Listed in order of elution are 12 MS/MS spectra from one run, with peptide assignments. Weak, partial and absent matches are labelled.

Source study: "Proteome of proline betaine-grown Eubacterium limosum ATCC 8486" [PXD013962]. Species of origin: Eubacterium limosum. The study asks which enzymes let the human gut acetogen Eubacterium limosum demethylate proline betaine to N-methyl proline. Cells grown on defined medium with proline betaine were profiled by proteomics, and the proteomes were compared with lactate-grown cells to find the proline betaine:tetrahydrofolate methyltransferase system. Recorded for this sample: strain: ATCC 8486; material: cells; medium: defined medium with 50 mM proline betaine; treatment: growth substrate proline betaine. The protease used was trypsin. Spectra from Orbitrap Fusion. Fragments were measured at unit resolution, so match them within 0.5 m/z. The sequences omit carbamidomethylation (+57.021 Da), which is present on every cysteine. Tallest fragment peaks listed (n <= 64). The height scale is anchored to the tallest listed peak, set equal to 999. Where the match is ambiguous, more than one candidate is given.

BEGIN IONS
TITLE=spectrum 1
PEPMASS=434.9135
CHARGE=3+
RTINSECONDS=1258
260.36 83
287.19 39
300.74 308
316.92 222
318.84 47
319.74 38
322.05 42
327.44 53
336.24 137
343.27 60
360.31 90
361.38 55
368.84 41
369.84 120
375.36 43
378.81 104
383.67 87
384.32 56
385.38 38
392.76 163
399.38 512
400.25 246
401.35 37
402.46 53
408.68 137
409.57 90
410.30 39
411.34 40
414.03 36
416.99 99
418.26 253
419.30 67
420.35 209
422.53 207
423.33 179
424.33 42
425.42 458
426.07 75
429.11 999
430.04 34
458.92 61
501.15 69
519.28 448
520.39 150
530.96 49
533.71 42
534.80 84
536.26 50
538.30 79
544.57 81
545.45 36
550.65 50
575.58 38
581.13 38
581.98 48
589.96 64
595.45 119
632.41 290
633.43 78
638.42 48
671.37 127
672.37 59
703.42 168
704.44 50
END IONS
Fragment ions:
418.26: y4
519.28: y5 +T
632.41: y6 +L
316.92: y6(2+)
703.42: y7 +A
595.45: y11(2+)
300.74: b5(2+)
671.37: b6 +A
336.24: b6(2+)
392.76: b7(2+) +L
383.67: b7-H2O(2+)
260.36: y5(2+) or y2
429.11: precursor-H2O(3+)
419.30: y4 isotope
520.39: y5 isotope
633.43: y6 isotope
672.37: b6 isotope
704.44: y7 isotope
Peptide call: LKNEN(deam)ALTGTLK
Est. probability: 50%
Also possible: LKN(deam)ENALTGTLK, probability 45%

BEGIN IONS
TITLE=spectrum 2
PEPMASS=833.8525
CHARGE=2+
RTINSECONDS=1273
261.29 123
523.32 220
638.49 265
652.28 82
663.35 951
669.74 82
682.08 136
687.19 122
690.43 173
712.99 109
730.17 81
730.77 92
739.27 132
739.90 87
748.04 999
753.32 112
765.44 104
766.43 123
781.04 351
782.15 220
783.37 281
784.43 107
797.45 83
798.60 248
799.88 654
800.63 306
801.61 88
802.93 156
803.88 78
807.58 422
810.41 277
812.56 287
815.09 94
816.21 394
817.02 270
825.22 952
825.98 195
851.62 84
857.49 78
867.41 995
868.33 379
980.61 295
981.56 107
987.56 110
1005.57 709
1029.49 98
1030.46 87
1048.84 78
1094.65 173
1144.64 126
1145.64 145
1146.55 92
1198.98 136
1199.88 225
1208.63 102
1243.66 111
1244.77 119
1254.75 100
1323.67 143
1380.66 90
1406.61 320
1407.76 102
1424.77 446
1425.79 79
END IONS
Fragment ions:
261.29: y2 +NK
523.32: y4 +FD
638.49: y5 +D
753.32: y6 +D
810.41: y7 +G
867.41: y8 +G
980.61: y9 +L
1094.65: y10 +N
1208.63: y11 +N
1323.67: y12 +N(deam)
1380.66: y13 +G
748.04: y14(2+) +N
798.60: y15(2+) +T
687.19: b7
857.49: b9 +LG
1029.49: b11 +GD
1144.64: b12 +D
1406.61: b14 +FD
783.37: b8-NH3
825.22: precursor-H2O(2+)
784.43: b8-NH3 isotope
868.33: y8 isotope
981.56: y9 isotope
1407.76: b14 isotope
Peptide call: ATNGN(deam)NNLGGDDFDNK
Est. probability: 60%
Also possible: ATN(deam)GNNNLGGDDFDNK, probability 30%; ATNGNN(deam)NLGGDDFDNK, probability 5%

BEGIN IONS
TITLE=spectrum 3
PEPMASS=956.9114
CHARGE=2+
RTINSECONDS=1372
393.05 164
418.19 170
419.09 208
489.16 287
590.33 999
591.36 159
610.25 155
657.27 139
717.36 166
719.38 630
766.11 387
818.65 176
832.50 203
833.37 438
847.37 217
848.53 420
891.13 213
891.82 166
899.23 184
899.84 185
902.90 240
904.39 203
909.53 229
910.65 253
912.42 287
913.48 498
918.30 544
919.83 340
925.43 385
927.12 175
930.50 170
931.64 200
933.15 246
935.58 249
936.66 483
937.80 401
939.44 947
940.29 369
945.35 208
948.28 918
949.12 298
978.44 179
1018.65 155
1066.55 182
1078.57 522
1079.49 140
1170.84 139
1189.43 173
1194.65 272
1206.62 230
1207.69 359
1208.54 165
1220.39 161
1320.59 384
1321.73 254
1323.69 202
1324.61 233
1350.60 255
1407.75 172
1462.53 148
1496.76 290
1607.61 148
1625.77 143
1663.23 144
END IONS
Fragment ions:
418.19: y3 +ENR
590.33: y5 +TA
719.38: y6 +E
848.53: y7 +E
1078.57: y9 +TE
1206.62: y10 +Q
1320.59: y11 +N
717.36: y12(2+) +L
913.48: y15(2+) +YN(deam)N
936.66: b8
1194.65: b10 +EE
1323.69: b11 +E
1407.75: b12-NH3
1607.61: b14-NH3
489.16: y4 or y8(2+)
948.28: precursor-H2O(2+)
591.36: y5 isotope
1079.49: y9 isotope
1321.73: y11 isotope
Peptide call: SYN(deam)NLNQTEEETAENR
Est. probability: 55%
Also possible: SYNN(deam)LNQTEEETAENR, probability 40%

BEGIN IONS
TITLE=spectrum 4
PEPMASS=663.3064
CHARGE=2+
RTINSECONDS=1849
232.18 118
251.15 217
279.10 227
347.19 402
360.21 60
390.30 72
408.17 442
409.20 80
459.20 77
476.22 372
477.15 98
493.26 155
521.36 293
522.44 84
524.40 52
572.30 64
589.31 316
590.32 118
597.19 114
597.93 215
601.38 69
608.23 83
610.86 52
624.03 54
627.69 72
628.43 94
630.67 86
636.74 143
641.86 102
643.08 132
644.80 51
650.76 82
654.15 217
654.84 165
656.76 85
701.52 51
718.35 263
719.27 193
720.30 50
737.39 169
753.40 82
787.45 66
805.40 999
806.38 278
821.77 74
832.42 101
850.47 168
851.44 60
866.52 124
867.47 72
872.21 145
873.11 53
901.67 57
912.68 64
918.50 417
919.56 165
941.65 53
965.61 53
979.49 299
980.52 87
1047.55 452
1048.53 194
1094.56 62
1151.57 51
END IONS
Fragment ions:
232.18: y2 +GR
347.19: y3 +N(deam)
476.22: y4 +E
589.31: y5 +L
718.35: y6 +E
805.40: y7 +S
918.50: y8 +I
1047.55: y9 +E
524.40: y9(2+)
597.93: y10(2+) +F
279.10: b2 +MF
408.17: b3 +E
521.36: b4 +I
608.23: b5 +S
737.39: b6 +E
850.47: b7 +L
979.49: b8 +E
1094.56: b9 +N(deam)
1151.57: b10 +G
459.20: y4-NH3
572.30: y5-NH3
787.45: y7-H2O
390.30: b3-H2O
832.42: b7-H2O
251.15: a2
493.26: a4
654.15: precursor-H2O(2+)
409.20: b3 isotope
477.15: y4 isotope
522.44: b4 isotope
806.38: y7 isotope
851.44: b7 isotope
919.56: y8 isotope
980.52: b8 isotope
1048.53: y9 isotope
Peptide call: MFEISELEN(deam)GR
Est. probability: 99%

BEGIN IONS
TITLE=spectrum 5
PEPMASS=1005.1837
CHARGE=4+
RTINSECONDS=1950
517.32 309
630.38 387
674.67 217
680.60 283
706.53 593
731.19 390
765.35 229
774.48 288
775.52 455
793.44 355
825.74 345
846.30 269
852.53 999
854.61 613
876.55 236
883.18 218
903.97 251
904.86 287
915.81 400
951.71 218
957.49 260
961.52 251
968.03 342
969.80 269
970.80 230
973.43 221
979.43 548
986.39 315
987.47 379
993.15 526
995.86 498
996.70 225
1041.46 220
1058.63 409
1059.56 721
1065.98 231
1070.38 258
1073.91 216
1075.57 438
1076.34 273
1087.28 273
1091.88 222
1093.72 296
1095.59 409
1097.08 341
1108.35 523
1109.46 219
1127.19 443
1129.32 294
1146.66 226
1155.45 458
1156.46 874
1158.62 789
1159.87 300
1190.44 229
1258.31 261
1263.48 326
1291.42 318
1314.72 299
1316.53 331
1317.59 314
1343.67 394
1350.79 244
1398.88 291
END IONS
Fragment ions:
706.53: y6
793.44: y7 +S
979.43: y8 +W
1108.35: y9 +E
774.48: y14(2+)
903.97: y16(2+) +VC
1127.19: y20(2+)
775.52: b7
1058.63: b10 +PSV
883.18: b16(2+)
1155.45: b21(2+)
1398.88: b26(2+)
961.52: y8-H2O
1097.08: b20-H2O(2+)
1146.66: b21-H2O(2+)
854.61: y15(2+) or b8-H2O
1109.46: y9 isotope
Peptide call: VATPYENPSVDCIGCTSCAQVCPTGAIEWSEDGETR picked at isotope +1
Est. probability: 90%

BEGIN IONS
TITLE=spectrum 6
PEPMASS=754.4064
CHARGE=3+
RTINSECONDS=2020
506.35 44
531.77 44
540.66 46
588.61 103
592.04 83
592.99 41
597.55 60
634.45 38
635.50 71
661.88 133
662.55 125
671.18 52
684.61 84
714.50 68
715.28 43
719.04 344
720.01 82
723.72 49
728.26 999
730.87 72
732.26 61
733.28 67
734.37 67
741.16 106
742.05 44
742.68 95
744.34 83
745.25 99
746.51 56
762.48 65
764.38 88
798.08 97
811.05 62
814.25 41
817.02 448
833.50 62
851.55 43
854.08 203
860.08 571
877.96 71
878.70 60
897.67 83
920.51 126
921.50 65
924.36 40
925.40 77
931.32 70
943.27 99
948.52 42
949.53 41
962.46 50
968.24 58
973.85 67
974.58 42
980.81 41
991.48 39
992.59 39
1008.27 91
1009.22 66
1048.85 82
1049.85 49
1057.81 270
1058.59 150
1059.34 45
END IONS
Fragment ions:
506.35: y4
634.45: y5 +Q
762.48: y6 +Q
833.50: y7 +A
920.51: y8 +S
991.48: y9 +A
1008.27: b18(2+)
744.34: y6-H2O
661.88: b12-H2O(2+)
741.16: b14-H2O(2+)
1057.81: b19(2+) or y19-H2O(2+)
921.50: y8 isotope
Peptide call: KNVLLDCLVLTASAQQEMVK picked at isotope +1
Est. probability: 70%

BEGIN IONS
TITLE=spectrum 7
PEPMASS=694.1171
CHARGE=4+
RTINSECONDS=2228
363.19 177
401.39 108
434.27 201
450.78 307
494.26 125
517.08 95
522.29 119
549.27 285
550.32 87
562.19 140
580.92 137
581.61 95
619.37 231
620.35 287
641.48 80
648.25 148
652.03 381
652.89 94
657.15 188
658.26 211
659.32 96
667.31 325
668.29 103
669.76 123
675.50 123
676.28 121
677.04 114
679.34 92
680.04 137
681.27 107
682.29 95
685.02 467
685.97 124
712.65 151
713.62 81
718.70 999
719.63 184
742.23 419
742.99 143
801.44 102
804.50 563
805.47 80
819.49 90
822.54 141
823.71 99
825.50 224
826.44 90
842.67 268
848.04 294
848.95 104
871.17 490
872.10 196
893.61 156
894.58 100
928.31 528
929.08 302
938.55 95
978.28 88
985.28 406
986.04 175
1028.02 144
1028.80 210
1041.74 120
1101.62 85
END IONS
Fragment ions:
363.19: y3 +MGR
434.27: y4 +A
549.27: y5 +D
620.35: y6 +A
804.50: y8 +LA
822.54: y15(2+)
871.17: y16(2+) +P
928.31: y17(2+) +N
652.03: y18(3+) +V
1028.02: y19(2+) +T
522.29: b5
619.37: b6 +P
819.49: b8 +VT
985.28: b18(2+)
1041.74: b19(2+) +L
742.23: b21(3+) +AA
801.44: b8-H2O
1101.62: a11
718.70: b20(3+) or y20(3+)
550.32: y5 isotope
805.47: y8 isotope
Peptide call: HIAAEPVTVNPEIIYHAILAADAMGR picked at isotope +1
Est. probability: 90%
Also possible: HIAAEPVTVN(deam)PEIIYHAILAADAMGR, probability 10%

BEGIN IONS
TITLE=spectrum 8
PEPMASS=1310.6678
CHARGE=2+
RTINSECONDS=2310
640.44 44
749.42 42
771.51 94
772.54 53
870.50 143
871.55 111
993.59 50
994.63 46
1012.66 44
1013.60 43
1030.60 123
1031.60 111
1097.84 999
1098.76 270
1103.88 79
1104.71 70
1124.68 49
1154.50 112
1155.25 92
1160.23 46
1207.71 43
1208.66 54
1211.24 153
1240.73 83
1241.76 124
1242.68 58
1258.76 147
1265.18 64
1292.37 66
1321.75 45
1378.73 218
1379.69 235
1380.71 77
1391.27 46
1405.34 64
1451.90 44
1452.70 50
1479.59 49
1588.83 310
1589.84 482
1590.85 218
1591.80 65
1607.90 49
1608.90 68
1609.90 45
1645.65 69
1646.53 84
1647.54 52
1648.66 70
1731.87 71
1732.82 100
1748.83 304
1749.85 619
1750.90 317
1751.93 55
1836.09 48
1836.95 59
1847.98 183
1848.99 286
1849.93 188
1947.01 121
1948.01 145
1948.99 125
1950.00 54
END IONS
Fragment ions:
749.42: y6
993.59: y8 +DE
1207.71: y10 +TL
1321.75: y11 +N
1378.73: y12 +G
1588.83: y14 +PI
1748.83: y15 +C
1847.98: y16 +V
1154.50: y21(2+)
771.51: b8
870.50: b9 +V
1030.60: b10 +C
1240.73: b12 +PI
1731.87: y15-NH3
640.44: b7-H2O
1012.66: b10-H2O
1607.90: b16-H2O
1608.90: b16-NH3
772.54: b8 isotope
1379.69: y12 isotope
1609.90: b16-NH3 isotope
Peptide call: VVITGMGIVCPIGNTLDETWESVK picked at isotope +2
Est. probability: 80%
Also possible: VVITGMGIVCPIGN(deam)TLDETWESVK picked at isotope +1, probability 10%

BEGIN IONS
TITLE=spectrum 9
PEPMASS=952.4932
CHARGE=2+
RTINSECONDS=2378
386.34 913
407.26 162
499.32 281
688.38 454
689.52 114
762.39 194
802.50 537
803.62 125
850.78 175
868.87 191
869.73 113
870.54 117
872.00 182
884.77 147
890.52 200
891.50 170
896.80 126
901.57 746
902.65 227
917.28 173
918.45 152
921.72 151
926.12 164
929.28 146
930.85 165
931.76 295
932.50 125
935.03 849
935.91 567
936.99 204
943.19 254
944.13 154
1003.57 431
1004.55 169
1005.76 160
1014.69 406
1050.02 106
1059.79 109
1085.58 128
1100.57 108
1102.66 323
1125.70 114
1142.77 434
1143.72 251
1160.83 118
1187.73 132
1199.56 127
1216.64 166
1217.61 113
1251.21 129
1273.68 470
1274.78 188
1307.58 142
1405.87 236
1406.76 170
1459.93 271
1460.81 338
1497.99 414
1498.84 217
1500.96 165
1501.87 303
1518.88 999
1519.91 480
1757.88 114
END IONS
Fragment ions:
407.26: y3 +MEK
688.38: y6 +PAI
802.50: y7 +N
901.57: y8 +V
1014.69: y9 +I
1142.77: y10 +Q
1273.68: y11 +M
1459.93: y12 +W
762.39: b6
890.52: b7 +Q
1003.57: b8 +I
1102.66: b9 +V
1216.64: b10 +N
1497.99: b13 +PAI
1757.88: b15 +ME
1125.70: y10-NH3
1085.58: b9-NH3
1199.56: b10-NH3
689.52: y6 isotope
803.62: y7 isotope
902.65: y8 isotope
1004.55: b8 isotope
1143.72: y10 isotope
1217.61: b10 isotope
1274.78: y11 isotope
1498.84: b13 isotope
Peptide call: PSFIWMQIVNPAIMEK
Est. probability: 99%

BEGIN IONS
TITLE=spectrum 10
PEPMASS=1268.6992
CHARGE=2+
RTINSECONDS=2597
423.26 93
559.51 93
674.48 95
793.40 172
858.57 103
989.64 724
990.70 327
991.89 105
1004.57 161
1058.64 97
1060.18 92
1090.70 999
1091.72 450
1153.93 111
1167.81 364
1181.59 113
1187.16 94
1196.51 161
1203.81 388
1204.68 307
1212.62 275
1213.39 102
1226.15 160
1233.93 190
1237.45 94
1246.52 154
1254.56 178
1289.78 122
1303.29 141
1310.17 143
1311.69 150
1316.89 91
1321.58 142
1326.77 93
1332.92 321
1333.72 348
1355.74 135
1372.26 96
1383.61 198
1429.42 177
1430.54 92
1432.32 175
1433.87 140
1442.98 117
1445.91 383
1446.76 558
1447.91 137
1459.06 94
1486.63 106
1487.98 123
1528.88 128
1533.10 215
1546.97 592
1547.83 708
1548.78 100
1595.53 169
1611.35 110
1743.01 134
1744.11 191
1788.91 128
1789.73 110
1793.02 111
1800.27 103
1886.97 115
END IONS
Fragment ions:
559.51: y5
793.40: y7 +SF
989.64: y9 +PV
1090.70: y10 +T
1203.81: y11 +I
1886.97: y17
1004.57: b9
1332.92: b12 +DNV
1445.91: b13 +I
1546.97: b14 +T
1743.01: b16 +PV
1528.88: b14-H2O
990.70: y9 isotope
1091.72: y10 isotope
1204.68: y11 isotope
1547.83: b14 isotope
Peptide call: GVFVFVQQVDNVITPVSFELIGK picked at isotope +1
Est. probability: 90%

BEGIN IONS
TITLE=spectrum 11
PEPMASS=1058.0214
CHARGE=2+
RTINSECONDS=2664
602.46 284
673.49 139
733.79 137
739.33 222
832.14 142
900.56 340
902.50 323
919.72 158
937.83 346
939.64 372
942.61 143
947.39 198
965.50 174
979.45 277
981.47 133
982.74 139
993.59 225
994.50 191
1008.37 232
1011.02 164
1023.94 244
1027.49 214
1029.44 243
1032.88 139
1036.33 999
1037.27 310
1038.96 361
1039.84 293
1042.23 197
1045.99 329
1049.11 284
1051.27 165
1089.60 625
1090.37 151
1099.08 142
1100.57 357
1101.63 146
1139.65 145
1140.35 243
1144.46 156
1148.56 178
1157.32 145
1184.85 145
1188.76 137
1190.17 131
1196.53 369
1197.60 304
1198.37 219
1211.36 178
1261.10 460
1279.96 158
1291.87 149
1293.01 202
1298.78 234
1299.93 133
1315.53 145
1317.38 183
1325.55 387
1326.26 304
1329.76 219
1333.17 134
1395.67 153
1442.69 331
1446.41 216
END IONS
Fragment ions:
602.46: y5
673.49: y6 +A
900.56: y8 +NI
1029.44: y9 +E
1100.57: y10 +A
902.50: b8
1329.76: b12
1442.69: b13 +I
1049.11: precursor-H2O(2+)
1101.63: y10 isotope
Peptide call: NIDMDAQ(deam)LIAENIAGQLER
Est. probability: 25%
Also possible: N(deam)IDMDAQLIAENIAGQLER, probability 25%

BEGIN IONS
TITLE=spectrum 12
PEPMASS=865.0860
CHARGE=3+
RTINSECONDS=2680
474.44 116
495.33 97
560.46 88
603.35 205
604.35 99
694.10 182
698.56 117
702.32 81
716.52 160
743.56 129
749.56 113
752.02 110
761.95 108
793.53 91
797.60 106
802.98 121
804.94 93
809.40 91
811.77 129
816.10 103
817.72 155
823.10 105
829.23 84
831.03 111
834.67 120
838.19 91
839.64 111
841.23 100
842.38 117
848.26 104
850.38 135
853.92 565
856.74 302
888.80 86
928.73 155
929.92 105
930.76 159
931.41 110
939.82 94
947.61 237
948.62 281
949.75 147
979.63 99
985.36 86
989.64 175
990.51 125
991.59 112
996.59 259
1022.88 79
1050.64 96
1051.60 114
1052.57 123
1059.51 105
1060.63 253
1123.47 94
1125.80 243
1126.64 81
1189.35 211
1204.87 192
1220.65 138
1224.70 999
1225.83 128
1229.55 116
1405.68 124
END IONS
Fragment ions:
474.44: y4
603.35: y5 +E
716.52: y6 +L
948.62: y8 +TM
752.02: y13(2+)
831.03: y15(2+) +GT
939.82: b16(2+)
1060.63: b18(2+) +LE
694.10: b12-H2O(2+)
1051.60: b18-H2O(2+)
604.35: y5 isotope
949.75: y8 isotope
Peptide call: YYDNN(deam)VYGTISLLQTMLENNVK
Est. probability: 40%
Also possible: YYDN(deam)NVYGTISLLQTMLENNVK, probability 35%